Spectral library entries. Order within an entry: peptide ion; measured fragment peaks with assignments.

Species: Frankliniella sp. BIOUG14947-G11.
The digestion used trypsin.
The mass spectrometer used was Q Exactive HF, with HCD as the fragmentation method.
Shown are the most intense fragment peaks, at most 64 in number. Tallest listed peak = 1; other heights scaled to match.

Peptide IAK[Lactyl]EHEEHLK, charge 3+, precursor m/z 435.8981
(110.071 0.140)[imm H] (115.087 0.027) (129.102 0.214)[y1-H2O]
(130.086 0.099)[y1-NH3] (136.075 0.044) (140.143 0.152)
(147.113 0.182)[y1] (156.102 0.273) (157.133 0.112)[a2]
(175.119 0.063) (185.129 0.045)[b2] (199.603 0.028)
(229.118 0.044) (255.134 0.026) (260.196 0.121)[y2]
(267.109 0.041)[int. EH] (272.160 0.077)[int. AK[Lactyl]] (300.996 0.083)
(350.875 0.064) (387.697 0.031)[y6-H2O^2] (396.152 0.045)[int. EHE]
(396.704 0.128)[y6^2] (397.256 0.058)[y3] (417.689 0.036)
(418.033 0.040) (452.218 0.083)[y7-H2O^2] (453.207 0.091)
(467.205 0.193) (501.419 0.031) (509.270 0.031)[y4-NH3]
(509.751 0.077) (523.748 0.087)[b8^2] (526.297 0.043)[y4]
(532.752 0.036) (561.282 0.316)[y8^2] (587.796 0.105)[y9-H2O^2]
(596.745 0.043) (596.800 1.000)[y9^2] (655.341 0.057)[y5]
(792.398 0.159)[y6] (796.346 0.053) (862.365 0.062)
(903.434 0.054)[y7-H2O] (905.413 0.049) (921.439 0.164)[y7]
(929.435 0.036) (933.400 0.110) (975.456 0.032)
(1046.483 0.053)[b8] (1260.231 0.031)
Probability: 0.90